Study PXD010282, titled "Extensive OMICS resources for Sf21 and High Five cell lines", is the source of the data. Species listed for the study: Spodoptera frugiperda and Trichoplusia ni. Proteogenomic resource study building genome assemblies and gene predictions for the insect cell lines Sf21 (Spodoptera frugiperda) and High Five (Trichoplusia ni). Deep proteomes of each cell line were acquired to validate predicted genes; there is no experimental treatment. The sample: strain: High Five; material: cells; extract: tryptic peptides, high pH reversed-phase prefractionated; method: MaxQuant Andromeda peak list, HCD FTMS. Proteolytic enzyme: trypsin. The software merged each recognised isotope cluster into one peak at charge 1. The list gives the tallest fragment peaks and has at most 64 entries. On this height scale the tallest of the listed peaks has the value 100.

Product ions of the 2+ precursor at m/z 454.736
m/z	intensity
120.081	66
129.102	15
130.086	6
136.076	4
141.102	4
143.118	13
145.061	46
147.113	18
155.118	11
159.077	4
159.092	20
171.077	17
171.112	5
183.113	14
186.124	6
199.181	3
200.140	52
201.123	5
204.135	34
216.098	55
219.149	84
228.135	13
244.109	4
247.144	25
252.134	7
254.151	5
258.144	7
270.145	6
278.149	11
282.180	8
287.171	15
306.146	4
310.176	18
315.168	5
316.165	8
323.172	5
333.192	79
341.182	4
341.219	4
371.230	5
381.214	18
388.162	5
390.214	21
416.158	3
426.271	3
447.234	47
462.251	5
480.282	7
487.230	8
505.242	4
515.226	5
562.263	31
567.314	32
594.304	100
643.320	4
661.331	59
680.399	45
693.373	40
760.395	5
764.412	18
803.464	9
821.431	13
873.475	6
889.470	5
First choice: SGAVFGWGK, 99%
Formula: C43H61N11O11
Matched intensity: 55%
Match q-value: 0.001
Observed mass: 907.457 Da
Residues the ladder does not order: none
Fragment matches:
mz,ion
120.081,F immonium
129.102,y1-H2O
130.086,y1-NH3
143.118,internal-AV-CO
145.061,b2
147.113,y1
159.092,W immonium
171.112,internal-AV
186.124,y2-H2O
204.135,y2
216.098,b3
219.149,internal-VF-CO
228.135,internal-GAV
244.109,internal-GW
247.144,internal-VF
287.171,a4
315.168,b4
390.214,y3
447.234,y4
594.304,y5
693.373,y6
764.412,y7
821.431,y8